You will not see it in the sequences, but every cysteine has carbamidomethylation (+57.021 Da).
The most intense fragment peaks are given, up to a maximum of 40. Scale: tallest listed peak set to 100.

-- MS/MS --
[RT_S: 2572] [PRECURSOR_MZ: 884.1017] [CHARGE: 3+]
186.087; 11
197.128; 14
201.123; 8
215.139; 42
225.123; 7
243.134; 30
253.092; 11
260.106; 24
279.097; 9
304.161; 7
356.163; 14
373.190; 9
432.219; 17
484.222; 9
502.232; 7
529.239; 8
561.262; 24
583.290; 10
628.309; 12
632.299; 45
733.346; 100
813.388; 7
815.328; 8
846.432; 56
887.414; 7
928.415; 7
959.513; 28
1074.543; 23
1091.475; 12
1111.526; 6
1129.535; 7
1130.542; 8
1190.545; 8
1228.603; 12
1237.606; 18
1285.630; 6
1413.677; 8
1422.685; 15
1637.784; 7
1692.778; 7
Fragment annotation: y(2) = 304.161 | y(3) = 432.219 | y(4) = 561.262 | y(5) = 632.299 | y(6) = 733.346 | y(7) = 846.432 | y(8) = 959.513 | y(9) = 1074.543 | y(10) = 1237.606 | y(12) = 1422.685 | b(2) = 243.134 | b(4) = 502.232 | b(9) = 1129.535 | b(10) = 1228.603 | b(11) = 1285.630 | b(12) = 1413.677 | y(19)-NH3 2+ = 1130.542 | b(2)-H2O = 225.123 | b(3)-H2O = 356.163 | b(4)-H2O = 484.222 | b(5)-H2O = 583.290 | b(9)-H2O = 1111.526 | a(2) = 215.139 | int(GQ) = 186.087 | int(HD) = 253.092 | int(MQ) = 260.106 | int(YD) = 279.097 | int(LMQ) = 373.190 | int(YLHD) = 529.239
Suggested sequence: ELMQVYLHDVGQYDLLTAEQER
Probability: 99%
PTMs: none; Calculated monoisotopic mass: 2649.2745 Da; Mass error: +3.3 ppm; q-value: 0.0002; Measured neutral mass: 2649.283 Da

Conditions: Experimental condition: organism: SEM1b microbial consortium (Ruminiclostridium thermocellum, Coprothermobacter proteolyticus, Methanothermobacter thermautotrophicus and others); material: cells from culture; medium: spruce cellulose medium; time: 13 h. The proteins underwent trypsin digestion. Setup: Q Exactive, HCD.